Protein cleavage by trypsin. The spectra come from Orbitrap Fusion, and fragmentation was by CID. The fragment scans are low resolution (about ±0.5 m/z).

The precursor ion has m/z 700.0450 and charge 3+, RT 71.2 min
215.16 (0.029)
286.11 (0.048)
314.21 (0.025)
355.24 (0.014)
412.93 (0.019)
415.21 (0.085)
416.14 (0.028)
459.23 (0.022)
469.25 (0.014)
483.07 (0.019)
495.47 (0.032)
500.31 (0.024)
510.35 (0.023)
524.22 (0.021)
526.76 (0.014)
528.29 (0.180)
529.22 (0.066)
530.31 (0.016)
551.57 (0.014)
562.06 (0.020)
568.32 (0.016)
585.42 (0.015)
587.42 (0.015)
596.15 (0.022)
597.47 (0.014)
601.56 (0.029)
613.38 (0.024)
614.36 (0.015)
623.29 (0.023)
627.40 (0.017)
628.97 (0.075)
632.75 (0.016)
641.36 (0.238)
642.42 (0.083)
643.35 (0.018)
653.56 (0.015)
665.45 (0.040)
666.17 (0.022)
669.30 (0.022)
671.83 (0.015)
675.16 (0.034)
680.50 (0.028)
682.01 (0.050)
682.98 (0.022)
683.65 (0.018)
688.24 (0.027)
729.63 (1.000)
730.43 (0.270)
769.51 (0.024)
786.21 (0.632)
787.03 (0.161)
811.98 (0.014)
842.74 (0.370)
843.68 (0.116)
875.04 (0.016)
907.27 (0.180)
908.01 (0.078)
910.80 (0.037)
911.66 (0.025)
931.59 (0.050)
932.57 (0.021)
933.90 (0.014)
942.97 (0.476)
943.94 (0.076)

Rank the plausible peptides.
DVAELIGAQVLSAGEADQRR
Confidence in the match: 99%

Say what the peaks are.
- y3+, 459.23
- y11++, 601.56
- y12++, 665.45
- y14++, 729.63
- y15++, 786.21
- y16++, 842.74
- y17++, 907.27
- y18++, 942.97
- b2+, 215.16
- b3+, 286.11
- b4+, 415.21
- b5+, 528.29
- b6+, 641.36
- b8+, 769.51
- b5-H2O+, 510.35
- a5+, 500.31
- a6+, 613.38
- b4+ 13C, 416.14
- b5+ 13C, 529.22
- b6+ 13C, 642.42

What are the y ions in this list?
y3, y11, y12, y14, y15, y16, y17 and y18.

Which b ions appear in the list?
b2, b3, b4, b5, b6 and b8.